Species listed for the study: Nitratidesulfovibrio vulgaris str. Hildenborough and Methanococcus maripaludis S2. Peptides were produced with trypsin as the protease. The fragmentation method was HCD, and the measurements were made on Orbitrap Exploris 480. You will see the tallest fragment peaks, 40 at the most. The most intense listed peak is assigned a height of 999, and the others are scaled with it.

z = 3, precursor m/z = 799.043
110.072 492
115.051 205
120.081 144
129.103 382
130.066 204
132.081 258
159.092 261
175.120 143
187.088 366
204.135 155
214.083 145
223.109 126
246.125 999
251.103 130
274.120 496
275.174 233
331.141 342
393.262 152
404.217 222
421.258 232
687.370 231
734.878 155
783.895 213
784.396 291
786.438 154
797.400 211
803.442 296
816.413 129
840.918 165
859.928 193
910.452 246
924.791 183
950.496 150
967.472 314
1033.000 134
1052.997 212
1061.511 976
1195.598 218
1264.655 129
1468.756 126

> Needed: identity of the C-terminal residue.
K = lysine.

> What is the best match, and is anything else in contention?
SWGMNTSYGFGEKFTNAIEAGK
ID confidence: 0.99
Alternatives: none in contention

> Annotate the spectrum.
Imm-F: 120.081
y1-H2O: 129.103
Imm-W: 159.092
y2: 204.135
int(SY-CO): 223.109
a2: 246.125
int(SY): 251.103
b2: 274.120
y3: 275.174
b3: 331.141
y4: 404.217
y14^2: 734.878
y8: 803.442
y15^2: 816.413
y16^2: 859.928
y17^2: 910.452
y9: 950.496
y18^2: 967.472
y19^2: 1033.000
y20-NH3^2: 1052.997
y20^2: 1061.511
y12: 1264.655
y14: 1468.756

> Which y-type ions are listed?
y2, y3, y4, y8, y9, y12, y14, y15, y16, y17, y18, y19 and y20.

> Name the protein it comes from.
DUF2193 domain-containing protein (MMP0961, Q6LYM9, Methanococcus maripaludis), residues 176 to 197.

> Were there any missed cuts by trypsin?
1; cleavage was missed after K13.

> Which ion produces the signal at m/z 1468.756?
Identity of m/z 1468.756: y14 - the last 14 residues (GFGEKFTNAIEAGK), charge 1+.